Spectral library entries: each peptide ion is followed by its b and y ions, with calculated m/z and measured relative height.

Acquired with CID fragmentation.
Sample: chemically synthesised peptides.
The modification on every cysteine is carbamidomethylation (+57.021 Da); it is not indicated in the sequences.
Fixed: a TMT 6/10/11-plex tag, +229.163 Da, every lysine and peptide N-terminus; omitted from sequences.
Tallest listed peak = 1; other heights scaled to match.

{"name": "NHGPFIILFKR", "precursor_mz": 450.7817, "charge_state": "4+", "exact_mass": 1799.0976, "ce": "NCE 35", "mz_values": [175.119, 227.153, 241.140, 269.650, 302.543, 318.177, 340.226, 344.213, 389.260, 391.711, 396.768, 421.611, 440.618, 453.310, 481.272, 486.305, 504.795, 509.852, 538.294, 542.669, 561.337, 583.387, 631.913, 660.424], "intensity_values": [0.03, 0.24, 0.31, 0.29, 0.05, 0.03, 0.06, 0.17, 0.03, 0.09, 0.12, 0.98, 0.41, 0.11, 0.36, 0.03, 0.03, 0.68, 0.23, 0.04, 0.02, 0.77, 1.00, 0.31], "assignment": ["y1", "y3+++", "b2++", "b3++", "y5+++", "b4++", "y3++", "b1", "y7+++", "b5++", "y4++", "y8+++", "y9+++", "y5++", "b2", "y10+++", "b7++", "y6++", "b3", "b10+++", "b8++", "y7++", "y8++", "y9++"]}

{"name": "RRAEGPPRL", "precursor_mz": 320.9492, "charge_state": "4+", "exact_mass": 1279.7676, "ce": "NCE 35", "mz_values": [181.462, 248.156, 267.163, 288.203, 299.175, 370.208, 383.898, 385.256, 386.271, 400.240, 482.309, 539.330], "intensity_values": [0.09, 1.00, 0.64, 0.45, 0.45, 0.18, 0.36, 0.64, 0.18, 0.09, 0.18, 0.18], "assignment": ["b2+++", "b4+++", "b5+++", "y2", "y8+++", "y7++", "b8+++", "y3", "b1", "b5++", "y4", "y5"]}

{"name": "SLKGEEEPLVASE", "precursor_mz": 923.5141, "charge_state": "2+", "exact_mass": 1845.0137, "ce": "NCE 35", "mz_values": [317.202, 405.198, 430.286, 518.282, 551.829, 615.335, 616.350, 664.877, 708.875, 721.419, 744.377, 765.417, 770.953, 787.544, 806.472, 844.566, 849.988, 873.420, 973.608, 1059.484, 1102.651, 1231.693, 1328.746, 1416.742, 1441.830, 1529.826, 1540.899, 1611.936], "intensity_values": [0.02, 0.01, 0.01, 0.04, 0.08, 0.10, 0.33, 0.21, 0.08, 1.00, 0.08, 0.09, 0.68, 0.10, 0.74, 0.14, 0.57, 0.32, 0.05, 0.02, 0.09, 0.24, 0.08, 0.03, 0.06, 0.01, 0.02, 0.01], "assignment": ["b1", "y4", "b2", "y5", "b6++", "y6", "b7++", "b8++", "y11++", "b9++", "y7", "y12++", "b10++", "b3", "b11++", "b4", "b12++", "y8", "b5", "y10", "b6", "b7", "b8", "y11", "b9", "y12", "b10", "b11"]}

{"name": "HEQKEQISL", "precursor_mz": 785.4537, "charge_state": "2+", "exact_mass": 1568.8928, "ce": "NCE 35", "mz_values": [367.229, 491.298, 496.272, 555.819, 619.848, 624.330, 676.390, 719.906, 946.577, 981.588, 1074.636, 1110.631, 1203.678], "intensity_values": [0.10, 0.09, 0.12, 0.33, 0.62, 0.04, 1.00, 0.43, 0.05, 0.02, 0.11, 0.04, 0.11], "assignment": ["b1", "b4++", "b2", "b5++", "b6++", "b3", "b7++", "b8++", "y6", "b4", "y7", "b5", "y8"]}

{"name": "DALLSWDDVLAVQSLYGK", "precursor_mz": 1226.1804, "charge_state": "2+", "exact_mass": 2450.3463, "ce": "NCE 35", "mz_values": [345.197, 376.276, 416.234, 433.297, 529.318, 596.361, 604.366, 642.402, 709.445, 711.414, 729.434, 796.477, 915.514, 924.535, 962.025, 1023.604, 1030.541, 1054.085, 1094.641, 1145.568, 1207.725, 1244.636, 1306.793, 1357.720, 1421.820, 1428.757, 1527.826, 1536.847, 1655.884, 1722.926, 1809.958, 1923.042], "intensity_values": [0.23, 0.31, 0.23, 0.23, 0.46, 0.31, 0.08, 1.00, 0.23, 0.15, 0.46, 0.46, 0.15, 0.46, 0.23, 0.54, 0.77, 0.15, 0.92, 1.00, 0.77, 0.38, 0.85, 1.00, 0.46, 0.23, 0.38, 0.31, 0.15, 0.08, 0.23, 0.15], "assignment": ["b1", "y1", "b2", "y2", "b3", "y3", "y9++", "b4", "y4", "y11++", "b5", "y5", "b6", "y6", "y15++", "y7", "b7", "y17++", "y8", "b8", "y9", "b9", "y10", "b10", "y11", "b11", "b12", "y12", "b13", "y13", "y14", "y15"]}

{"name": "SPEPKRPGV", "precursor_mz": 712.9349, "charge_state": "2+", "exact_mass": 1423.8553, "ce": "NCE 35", "mz_values": [272.160, 317.202, 414.255, 428.262, 441.790, 499.308, 506.311, 543.298, 554.837, 577.358, 625.885, 640.350, 654.395, 785.519, 882.572, 997.608, 1011.615, 1108.668, 1250.762], "intensity_values": [0.02, 0.40, 0.03, 0.07, 0.45, 0.05, 0.01, 0.70, 1.00, 0.62, 0.13, 0.04, 0.27, 0.01, 0.88, 0.06, 0.03, 0.97, 0.07], "assignment": ["y3", "b1", "b2", "y4", "y6++", "b5++", "y7++", "b3", "y8++", "b6++", "b7++", "b4", "b8++", "y5", "y6", "b5", "y7", "y8", "b7"]}

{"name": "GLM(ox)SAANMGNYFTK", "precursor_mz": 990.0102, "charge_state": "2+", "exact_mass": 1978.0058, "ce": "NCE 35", "mz_values": [376.276, 477.323, 624.392, 787.455, 958.520, 1089.560, 1203.603, 1274.640], "intensity_values": [0.01, 0.01, 0.01, 0.01, 1.00, 0.01, 0.01, 0.01], "assignment": ["y1", "y2", "y3", "y4", "y6", "y7", "y8", "y9"]}

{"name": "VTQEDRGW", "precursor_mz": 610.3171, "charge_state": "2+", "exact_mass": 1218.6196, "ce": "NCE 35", "mz_values": [205.097, 262.119, 331.648, 418.220, 430.286, 479.761, 508.272, 533.247, 558.345, 662.289, 687.387, 790.348, 802.414, 891.396], "intensity_values": [0.04, 0.08, 0.18, 0.85, 0.20, 0.84, 0.24, 0.75, 0.37, 0.07, 0.74, 0.14, 1.00, 0.04], "assignment": ["y1", "y2", "y5++", "y3", "b2", "b6++", "b7++", "y4", "b3", "y5", "b4", "y6", "b5", "y7"]}

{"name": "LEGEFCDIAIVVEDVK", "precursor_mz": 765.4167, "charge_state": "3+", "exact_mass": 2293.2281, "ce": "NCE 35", "mz_values": [343.254, 376.276, 409.745, 472.297, 475.344, 515.821, 529.318, 590.371, 607.882, 658.361, 665.395, 719.414, 745.410, 805.429, 818.482, 883.466, 911.977, 917.551, 965.460, 976.498, 1030.635, 1080.487, 1101.672, 1193.571, 1264.608, 1377.692, 1476.761], "intensity_values": [0.03, 1.00, 0.01, 0.03, 0.18, 0.08, 0.04, 0.24, 0.01, 0.16, 0.04, 0.28, 0.05, 0.03, 0.22, 0.01, 0.03, 0.09, 0.01, 0.03, 0.05, 0.01, 0.04, 0.08, 0.07, 0.15, 0.03], "assignment": ["b1", "y1", "y5++", "b2", "y2", "y7++", "b3", "y3", "y9++", "b4", "y10++", "y4", "y11++", "b5", "y5", "y13++", "y14++", "y6", "b6", "y15++", "y7", "b7", "y8", "b8", "b9", "b10", "b11"]}

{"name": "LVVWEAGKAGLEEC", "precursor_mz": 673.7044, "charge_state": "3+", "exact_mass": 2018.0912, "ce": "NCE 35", "mz_values": [308.091, 343.254, 437.134, 442.323, 518.271, 541.391, 546.781, 550.218, 582.300, 607.239, 646.821, 706.937, 727.470, 735.448, 739.861, 791.990, 838.929, 856.513, 921.032, 927.550, 984.572, 1035.534, 1092.556, 1163.593], "intensity_values": [0.08, 0.03, 0.08, 0.04, 0.03, 0.08, 0.06, 0.07, 0.14, 0.18, 0.16, 0.59, 0.04, 0.26, 0.03, 1.00, 0.02, 0.88, 0.69, 0.04, 0.02, 0.01, 0.02, 0.01], "assignment": ["y2", "b1", "y3", "b2", "y7++", "b3", "y8++", "y4", "y9++", "y5", "y10++", "b9++", "b4", "b10++", "y11++", "b11++", "y13++", "b5", "b13++", "b6", "b7", "y7", "y8", "y9"]}